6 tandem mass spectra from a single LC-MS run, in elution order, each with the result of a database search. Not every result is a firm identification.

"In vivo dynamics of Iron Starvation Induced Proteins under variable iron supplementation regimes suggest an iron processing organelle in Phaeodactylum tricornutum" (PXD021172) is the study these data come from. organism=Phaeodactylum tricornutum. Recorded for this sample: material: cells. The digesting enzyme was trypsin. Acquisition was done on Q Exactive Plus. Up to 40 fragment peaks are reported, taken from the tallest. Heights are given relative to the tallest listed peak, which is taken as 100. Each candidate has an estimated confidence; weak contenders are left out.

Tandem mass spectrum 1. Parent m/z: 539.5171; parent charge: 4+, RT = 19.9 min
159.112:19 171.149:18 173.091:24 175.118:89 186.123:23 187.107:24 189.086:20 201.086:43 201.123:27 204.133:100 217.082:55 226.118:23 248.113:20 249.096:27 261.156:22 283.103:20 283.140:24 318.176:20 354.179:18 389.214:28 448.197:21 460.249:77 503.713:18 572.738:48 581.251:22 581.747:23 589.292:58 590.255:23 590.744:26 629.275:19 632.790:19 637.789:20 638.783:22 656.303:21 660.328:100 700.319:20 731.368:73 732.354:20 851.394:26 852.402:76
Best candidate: QHAEKGDEQSSLIAAEAANGK at M+1 (probable)
Source protein: Uncharacterized protein (PHATRDRAFT_45565, B7FY40) | Taxon: Phaeodactylum tricornutum | Observed mass: 2154.039 Da (M+1 peak) | Order taken from the database: Q1-E8, Q9-I13, G20-K21
Marked peaks: 173.091 internal-AE-CO, 186.123 y2-H2O, 187.107 y2-NH3, 201.086 internal-AE, 201.123 internal-SL, 204.133 y2, 248.113 b2-H2O, 249.096 b2-NH3, 318.176 y3, 389.214 y4, 448.197 b8 2+, 460.249 y5, 503.713 b9-NH3 2+, 589.292 y6, 590.255 b11-H2O 2+, 590.744 b11-NH3 2+, 660.328 y7, 731.368 y8

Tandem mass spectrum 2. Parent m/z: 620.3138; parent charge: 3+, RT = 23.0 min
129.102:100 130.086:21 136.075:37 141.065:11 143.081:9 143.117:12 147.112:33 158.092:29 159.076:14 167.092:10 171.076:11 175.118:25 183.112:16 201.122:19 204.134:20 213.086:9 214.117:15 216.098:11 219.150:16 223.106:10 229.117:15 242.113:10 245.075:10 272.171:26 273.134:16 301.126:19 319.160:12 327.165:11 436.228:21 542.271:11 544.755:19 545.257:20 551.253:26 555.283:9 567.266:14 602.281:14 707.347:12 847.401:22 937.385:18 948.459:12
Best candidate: HYGALQGLDKQETVD[Carbamidomethyl]K (unlikely)
Observed mass: 1857.920 Da
Marked peaks: 129.102 y1-H2O, 130.086 y1-NH3, 136.075 imm(Y), 147.112 y1, 273.134 a2, 301.126 b2, 319.160 y2, 542.271 b5

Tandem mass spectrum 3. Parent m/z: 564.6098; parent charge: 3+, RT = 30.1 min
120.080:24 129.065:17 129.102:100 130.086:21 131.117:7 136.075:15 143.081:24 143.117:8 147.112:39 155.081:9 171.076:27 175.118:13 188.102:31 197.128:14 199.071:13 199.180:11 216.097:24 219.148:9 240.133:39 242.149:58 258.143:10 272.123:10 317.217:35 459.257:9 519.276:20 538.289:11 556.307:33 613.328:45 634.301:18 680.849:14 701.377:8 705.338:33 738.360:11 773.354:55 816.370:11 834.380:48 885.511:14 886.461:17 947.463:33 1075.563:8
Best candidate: NTDGVEKIEADSDGLK at M+1 (confident)
Source protein: Glutathione reductase (Gsr_2, B7FZC3) | Taxon: Phaeodactylum tricornutum | Observed mass: 1690.808 Da (M+1 peak) | Order taken from the database: N1-T2, G4-E6, S12-D13, G14-L15
Marked peaks: 129.102 y1-H2O, 130.086 y1-NH3, 147.112 y1, 188.102 a2, 199.071 b2-NH3, 216.097 b2, 272.123 internal-DGV, 317.217 y3, 519.276 y5, 634.301 y6, 680.849 y13 2+, 705.338 y7, 738.360 y14 2+, 816.370 y8-H2O, 834.380 y8, 947.463 y9, 1075.563 y10

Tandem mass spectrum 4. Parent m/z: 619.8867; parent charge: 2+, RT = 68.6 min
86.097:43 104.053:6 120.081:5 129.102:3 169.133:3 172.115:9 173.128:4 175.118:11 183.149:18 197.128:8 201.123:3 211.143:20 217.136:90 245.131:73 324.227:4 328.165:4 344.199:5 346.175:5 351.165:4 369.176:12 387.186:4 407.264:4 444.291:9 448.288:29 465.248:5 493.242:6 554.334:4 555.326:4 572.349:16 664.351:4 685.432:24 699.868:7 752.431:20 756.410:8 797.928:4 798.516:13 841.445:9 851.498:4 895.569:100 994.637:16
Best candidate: MIVPLIQGVLR (confident)
Source protein: Iron starvation induced protein (ISIP2A, B7FYL2) | Taxon: Phaeodactylum tricornutum | Observed mass: 1237.759 Da | Order taken from the database: M1-I2, G8-L10
Marked peaks: 86.097 imm(L/I), 104.053 imm(M), 169.133 internal-VP-CO, 175.118 y1, 183.149 internal-PL-CO, 197.128 internal-VP, 211.143 internal-PL, 217.136 a2, 245.131 b2, 324.227 internal-PLI, 344.199 b3, 444.291 y4, 448.288 y8 2+, 554.334 b5, 555.326 y5-NH3, 572.349 y5, 685.432 y6, 798.516 y7, 895.569 y8, 994.637 y9

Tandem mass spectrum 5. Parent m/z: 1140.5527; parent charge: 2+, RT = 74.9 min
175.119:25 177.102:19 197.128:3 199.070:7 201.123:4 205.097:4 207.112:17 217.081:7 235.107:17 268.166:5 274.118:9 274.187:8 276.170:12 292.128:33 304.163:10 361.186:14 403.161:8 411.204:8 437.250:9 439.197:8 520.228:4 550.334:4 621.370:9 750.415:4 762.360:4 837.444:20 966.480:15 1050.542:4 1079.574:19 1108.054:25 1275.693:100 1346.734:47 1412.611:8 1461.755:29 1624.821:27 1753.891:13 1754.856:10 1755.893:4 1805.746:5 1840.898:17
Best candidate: SFGFSEYDAPVLESEALYVR at M+1 (confident)
Source protein: histidine--tRNA ligase (PTTT1_LOCUS37120, A0A8J9TT07) | Taxon: Phaeodactylum tricornutum | Observed mass: 2279.091 Da (M+1 peak) | Order taken from the database: S1-F2, S5-E6, P10-V11
Marked peaks: 175.119 y1, 177.102 internal-FG-CO, 197.128 internal-PV, 199.070 internal-SE-H2O, 205.097 internal-FG, 207.112 a2, 217.081 internal-SE, 235.107 b2, 268.166 internal-APV, 274.118 b3-H2O, 274.187 y2, 292.128 b3, 411.204 a4, 437.250 y3, 439.197 b4, 550.334 y4, 621.370 y5, 750.415 y6, 837.444 y7, 966.480 y8, 1079.574 y9, 1275.693 y11, 1346.734 y12, 1461.755 y13, 1624.821 y14, 1840.898 y16

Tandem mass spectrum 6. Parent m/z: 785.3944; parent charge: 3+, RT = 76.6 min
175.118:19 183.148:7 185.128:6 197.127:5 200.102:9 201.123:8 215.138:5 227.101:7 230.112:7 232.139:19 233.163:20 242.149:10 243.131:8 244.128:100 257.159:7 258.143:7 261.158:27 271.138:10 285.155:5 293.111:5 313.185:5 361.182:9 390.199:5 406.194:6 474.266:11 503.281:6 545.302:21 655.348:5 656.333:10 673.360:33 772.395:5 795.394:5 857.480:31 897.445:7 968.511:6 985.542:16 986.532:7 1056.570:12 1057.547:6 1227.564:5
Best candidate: IFLEYETTNDAAQAIQALEGR at M+1 (confident)
Source protein: RRM domain-containing protein (PTTT1_LOCUS26338, A0A8J9SAI6) | Taxon: Phaeodactylum tricornutum | Observed mass: 2353.161 Da (M+1 peak) | Order taken from the database: I1-F2, L3-E4, Y5-E6, T7-A11, A14-I15
Marked peaks: 175.118 y1, 185.128 internal-AI, 200.102 internal-AQ, 215.138 internal-LE-CO, 232.139 y2, 233.163 a2, 242.149 internal-IQ, 243.131 internal-LE, 261.158 b2, 271.138 internal-AAQ, 293.111 internal-EY, 313.185 internal-QAI, 361.182 y3, 390.199 internal-FLE, 406.194 internal-LEY, 474.266 y4, 503.281 b4, 545.302 y5, 655.348 y6-H2O, 656.333 y6-NH3, 673.360 y6, 795.394 b6, 857.480 y8, 968.511 y9-NH3, 985.542 y9, 1056.570 y10